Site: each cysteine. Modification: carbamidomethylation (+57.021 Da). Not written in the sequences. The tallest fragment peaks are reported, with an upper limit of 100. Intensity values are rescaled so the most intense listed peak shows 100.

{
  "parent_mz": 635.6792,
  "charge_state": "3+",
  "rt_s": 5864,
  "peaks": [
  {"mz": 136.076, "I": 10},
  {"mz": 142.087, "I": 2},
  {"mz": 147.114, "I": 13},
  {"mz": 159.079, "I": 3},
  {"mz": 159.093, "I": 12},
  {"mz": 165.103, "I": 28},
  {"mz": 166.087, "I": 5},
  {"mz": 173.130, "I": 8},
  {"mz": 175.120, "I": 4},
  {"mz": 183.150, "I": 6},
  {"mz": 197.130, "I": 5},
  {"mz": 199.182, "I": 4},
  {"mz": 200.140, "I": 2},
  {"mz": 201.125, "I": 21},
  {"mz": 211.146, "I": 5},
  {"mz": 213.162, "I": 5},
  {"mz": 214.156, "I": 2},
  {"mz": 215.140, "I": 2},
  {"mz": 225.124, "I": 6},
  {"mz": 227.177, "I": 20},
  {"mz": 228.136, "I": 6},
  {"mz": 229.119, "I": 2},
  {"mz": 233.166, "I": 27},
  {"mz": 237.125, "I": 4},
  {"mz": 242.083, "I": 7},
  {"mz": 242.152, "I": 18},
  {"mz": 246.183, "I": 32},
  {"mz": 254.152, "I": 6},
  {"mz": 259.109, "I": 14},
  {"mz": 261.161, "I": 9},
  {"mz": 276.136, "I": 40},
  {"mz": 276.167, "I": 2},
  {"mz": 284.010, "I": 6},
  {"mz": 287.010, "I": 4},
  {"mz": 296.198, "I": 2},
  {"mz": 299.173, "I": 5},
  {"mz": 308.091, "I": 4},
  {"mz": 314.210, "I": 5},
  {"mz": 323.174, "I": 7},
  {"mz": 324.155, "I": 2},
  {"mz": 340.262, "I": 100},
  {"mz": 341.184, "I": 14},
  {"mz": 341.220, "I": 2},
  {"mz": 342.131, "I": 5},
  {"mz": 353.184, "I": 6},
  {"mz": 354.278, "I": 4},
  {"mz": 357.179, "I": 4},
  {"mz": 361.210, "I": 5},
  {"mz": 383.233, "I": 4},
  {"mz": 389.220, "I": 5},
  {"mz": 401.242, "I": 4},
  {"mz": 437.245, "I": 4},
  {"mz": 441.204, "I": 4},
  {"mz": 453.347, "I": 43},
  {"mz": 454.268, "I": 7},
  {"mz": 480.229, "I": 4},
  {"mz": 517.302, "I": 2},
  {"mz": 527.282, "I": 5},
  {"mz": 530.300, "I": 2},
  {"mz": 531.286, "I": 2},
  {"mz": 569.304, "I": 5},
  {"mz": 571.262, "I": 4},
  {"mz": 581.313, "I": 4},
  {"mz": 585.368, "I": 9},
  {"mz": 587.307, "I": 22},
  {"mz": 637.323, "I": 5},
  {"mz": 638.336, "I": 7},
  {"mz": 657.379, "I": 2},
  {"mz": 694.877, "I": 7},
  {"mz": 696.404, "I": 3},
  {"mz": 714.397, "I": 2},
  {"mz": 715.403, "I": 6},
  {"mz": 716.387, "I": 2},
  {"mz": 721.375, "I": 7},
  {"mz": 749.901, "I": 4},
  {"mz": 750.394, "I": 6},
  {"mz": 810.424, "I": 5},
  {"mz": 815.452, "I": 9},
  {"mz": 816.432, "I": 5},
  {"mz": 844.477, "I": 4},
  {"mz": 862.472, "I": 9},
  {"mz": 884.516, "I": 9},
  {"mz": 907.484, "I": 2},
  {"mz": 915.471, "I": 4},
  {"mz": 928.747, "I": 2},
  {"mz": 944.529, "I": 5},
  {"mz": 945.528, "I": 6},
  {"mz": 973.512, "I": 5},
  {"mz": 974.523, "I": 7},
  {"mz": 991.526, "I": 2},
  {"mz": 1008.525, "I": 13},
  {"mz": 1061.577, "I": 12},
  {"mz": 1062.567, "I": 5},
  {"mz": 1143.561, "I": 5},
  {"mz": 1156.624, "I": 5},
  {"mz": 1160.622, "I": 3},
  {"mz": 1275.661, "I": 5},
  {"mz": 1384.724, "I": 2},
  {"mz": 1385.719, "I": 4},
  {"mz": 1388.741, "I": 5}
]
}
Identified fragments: 147.114 = y1, 246.183 = y2, 259.109 = b2-NH3, 276.136 = b2, 299.173 = internal VAQ, 342.131 = internal PED, 357.179 = internal QLD, 361.210 = y3, 389.220 = b3, 441.204 = internal PEDV, 531.286 = y9 2+, 587.307 = y5, 638.336 = y11 2+, 694.877 = y12 2+, 715.403 = y6, 749.901 = y13-H2O 2+, 750.394 = y13-NH3 2+, 815.452 = y14 2+, 862.472 = y7, 973.512 = y8-NH3, 1061.577 = y9, 1275.661 = y11, 1388.741 = y12
Top candidate: FQLQLDVAQFKPEDVK (99%)
PTMs: none | Formula: C88H137N21O26 | Theoretical neutral mass: 1904.0044 Da | Precursor error: +6.0 ppm | Backbone bonds with an ion: 11 of 15 | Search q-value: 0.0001 | Observed mass: 1904.016 Da

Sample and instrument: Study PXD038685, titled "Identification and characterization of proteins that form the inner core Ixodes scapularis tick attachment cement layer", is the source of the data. The study covers Ixodes scapularis and Oryctolagus cuniculus. Experimental condition: extract: urea protein extract, trypsin digest. Proteins were digested with trypsin. Spectra from Q Exactive HF.